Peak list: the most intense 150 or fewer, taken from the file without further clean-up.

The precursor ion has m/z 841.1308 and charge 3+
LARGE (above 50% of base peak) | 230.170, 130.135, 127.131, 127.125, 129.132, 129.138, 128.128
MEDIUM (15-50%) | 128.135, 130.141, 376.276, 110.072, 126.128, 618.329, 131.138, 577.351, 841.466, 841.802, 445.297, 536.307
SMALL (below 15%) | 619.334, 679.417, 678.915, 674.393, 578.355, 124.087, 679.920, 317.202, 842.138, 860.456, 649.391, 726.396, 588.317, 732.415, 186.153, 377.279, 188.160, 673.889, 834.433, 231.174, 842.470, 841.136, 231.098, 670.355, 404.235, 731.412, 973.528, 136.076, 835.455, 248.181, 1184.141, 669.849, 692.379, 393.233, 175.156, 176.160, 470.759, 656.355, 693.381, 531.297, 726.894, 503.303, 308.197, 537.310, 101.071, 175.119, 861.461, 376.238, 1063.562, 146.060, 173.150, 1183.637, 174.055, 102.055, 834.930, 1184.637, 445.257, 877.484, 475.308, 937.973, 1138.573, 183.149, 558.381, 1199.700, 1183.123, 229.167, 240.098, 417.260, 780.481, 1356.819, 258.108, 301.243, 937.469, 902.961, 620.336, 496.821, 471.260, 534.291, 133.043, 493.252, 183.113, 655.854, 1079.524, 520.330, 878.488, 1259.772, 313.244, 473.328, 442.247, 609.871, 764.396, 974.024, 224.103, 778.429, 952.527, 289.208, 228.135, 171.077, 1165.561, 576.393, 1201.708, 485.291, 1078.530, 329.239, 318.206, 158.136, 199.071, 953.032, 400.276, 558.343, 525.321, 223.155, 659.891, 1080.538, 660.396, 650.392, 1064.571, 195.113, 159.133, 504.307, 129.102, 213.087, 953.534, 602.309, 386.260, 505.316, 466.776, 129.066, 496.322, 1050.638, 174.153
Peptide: (tmt)-SSVDLEW(diox)SPPLK(tmt)DGGSK(tmt) (0.90)
Modified residues: a TMT 6/10/11-plex tag on the N-terminus, dioxidation on W7, a TMT 6/10/11-plex tag on K12 and a TMT 6/10/11-plex tag on K17
Explained intensity: 65%
Protein match: Titin (Ttn, A2ASS6)
Protein's organism: Mus musculus
Peak identities: whole tag at 230.170 | reporter at 130.135 | reporter at 127.131 | reporter at 127.125 | reporter at 129.132 | reporter at 129.138 | reporter at 128.128 | reporter at 128.135 | reporter at 130.141 | y1 at 376.276 | reporter at 126.128 | b4 at 618.329 | reporter at 131.138 | y4 at 577.351 | y2-H2O at 445.297 | b4 isotope at 619.334 | y9++ isotope at 679.417 | y9++ at 678.915 | y4 isotope at 578.355 | y9++ 2nd isotope at 679.920 | b1 at 317.202 | b6 at 860.456 | y1 isotope at 377.279 | whole tag isotope at 231.174 | parent+++ at 841.136 | b2 at 404.235 | b5 at 731.412 | parent-NH3+++ at 835.455 | y5 at 692.379 | y5 isotope at 693.381 | b3 at 503.303 | internal PPL at 308.197 | b6 isotope at 861.461 | a2 at 376.238 | Imm-E at 102.055 | a3 at 475.308 | internal PPLK(tmt)D at 780.481 | y9 at 1356.819 | b4 2nd isotope at 620.336 | b7 isotope at 1079.524 | y3 at 520.330 | y8 at 1259.772 | y13++ at 952.527 | a1 at 289.208 | b8 at 1165.561 | b3-H2O at 485.291 | b7 at 1078.530 | b1 isotope at 318.206 | y13++ isotope at 953.032 | y6++ at 525.321 | y2-H2O++ at 223.155 | b3 isotope at 504.307 | y13++ 2nd isotope at 953.534

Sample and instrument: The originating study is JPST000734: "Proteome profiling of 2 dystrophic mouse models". Sample: Mus musculus. Experimental condition: strain: C57BL/6 background; material: tibialis anterior muscle; health: mixed: healthy and Duchenne muscular dystrophy models; time: 16 weeks of age; multiplexed genotypes: wild type, mdx, mdx52 (3 mice each); fraction: IEF fraction 65. Proteolysis was carried out with trypsin. The instrument in this experiment was Q Exactive; ions were fragmented by HCD.